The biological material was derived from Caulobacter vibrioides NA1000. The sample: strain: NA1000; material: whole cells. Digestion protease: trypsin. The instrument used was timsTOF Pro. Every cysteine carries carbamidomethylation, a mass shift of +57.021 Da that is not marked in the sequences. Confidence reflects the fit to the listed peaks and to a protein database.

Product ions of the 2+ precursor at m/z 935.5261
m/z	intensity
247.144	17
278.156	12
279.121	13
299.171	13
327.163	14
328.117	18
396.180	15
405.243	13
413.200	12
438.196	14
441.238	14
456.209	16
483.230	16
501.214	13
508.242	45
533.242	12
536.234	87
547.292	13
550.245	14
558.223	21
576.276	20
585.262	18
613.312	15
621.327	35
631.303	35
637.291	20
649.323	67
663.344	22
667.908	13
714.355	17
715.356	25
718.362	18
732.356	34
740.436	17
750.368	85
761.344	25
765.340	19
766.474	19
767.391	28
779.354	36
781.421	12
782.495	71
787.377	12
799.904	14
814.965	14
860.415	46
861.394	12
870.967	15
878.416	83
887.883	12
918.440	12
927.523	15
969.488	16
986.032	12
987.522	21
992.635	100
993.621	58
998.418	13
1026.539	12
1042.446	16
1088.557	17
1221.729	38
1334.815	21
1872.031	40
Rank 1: GVSEYLTQPLGPLQVIR
Chance of being right: 90%
Formula: C85H140N22O25
Precursor error: +0.9 ppm
Explained intensity: 50%
Backbone bonds with an ion: 5 of 16
Protein: Pilus assembly ATPase CpaE (cpaE, A0A0H3CAK9)
Location: 226-242
Organism: Caulobacter vibrioides
Measured neutral mass: 1869.038 Da
Fragment assignments: 992.635 y9, 536.234 b5, 750.368 b7, 878.416 b8, 782.495 y7, 649.323 b6, 860.415 b8-H2O, 508.242 a5, 1221.729 y11, 621.327 a6, 631.303 b6-H2O, 732.356 b7-H2O, 1334.815 y12, 740.436 y13-H2O^2, 1088.557 b10, 327.163 int. TQP, 667.908 y12^2, 861.394 b8-NH3